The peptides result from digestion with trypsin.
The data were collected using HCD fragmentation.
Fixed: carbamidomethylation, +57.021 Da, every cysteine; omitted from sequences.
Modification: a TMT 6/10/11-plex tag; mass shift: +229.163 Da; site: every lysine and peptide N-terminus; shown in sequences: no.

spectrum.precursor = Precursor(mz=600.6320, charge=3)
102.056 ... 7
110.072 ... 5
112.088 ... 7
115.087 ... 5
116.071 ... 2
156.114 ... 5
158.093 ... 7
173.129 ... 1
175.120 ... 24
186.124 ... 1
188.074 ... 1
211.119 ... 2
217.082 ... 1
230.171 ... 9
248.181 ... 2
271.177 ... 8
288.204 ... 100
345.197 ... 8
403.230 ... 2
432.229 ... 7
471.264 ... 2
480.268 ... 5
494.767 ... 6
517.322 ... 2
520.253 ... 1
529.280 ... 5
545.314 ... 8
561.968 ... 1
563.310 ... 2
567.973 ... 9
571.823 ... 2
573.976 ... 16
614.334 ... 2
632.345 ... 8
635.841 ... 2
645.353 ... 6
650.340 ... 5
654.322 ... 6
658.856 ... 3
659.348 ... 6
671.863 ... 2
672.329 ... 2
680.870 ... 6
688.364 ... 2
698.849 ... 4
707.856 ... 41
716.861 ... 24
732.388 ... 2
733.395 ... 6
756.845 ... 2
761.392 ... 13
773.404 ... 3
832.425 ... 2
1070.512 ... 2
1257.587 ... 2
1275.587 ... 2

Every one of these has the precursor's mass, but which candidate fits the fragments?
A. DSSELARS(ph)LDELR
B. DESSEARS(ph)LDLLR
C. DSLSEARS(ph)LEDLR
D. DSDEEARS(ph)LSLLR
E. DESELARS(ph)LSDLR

C
How many b and y ions match? 10 for A, 4 for B, 13 for C, 5 for D and 5 for E.

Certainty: firm, 99%
Fragment ions: y1 (175.120); y2 (288.204); y3 (403.230); y5 (645.353); y8^2 (520.253); b1 (345.197); b2 (432.229); b3 (545.314); b4 (632.345); b5 (761.392); b6 (832.425); b7^2 (494.767); b11^2 (756.845); y1-NH3 (158.093); y2-NH3 (271.177); y8-H3PO4^2 (471.264); y11-H3PO4^2 (635.841); b4-H2O (614.334); b8-H3PO4^2 (529.280); b10-H3PO4^2 (650.340); b11-H3PO4^2 (707.856); a3 (517.322); a5 (733.395); prec-H3PO4^3 (567.973); SE internal (217.082); E immonium (102.056); R-NH3 immonium (112.088); whole tag (230.171)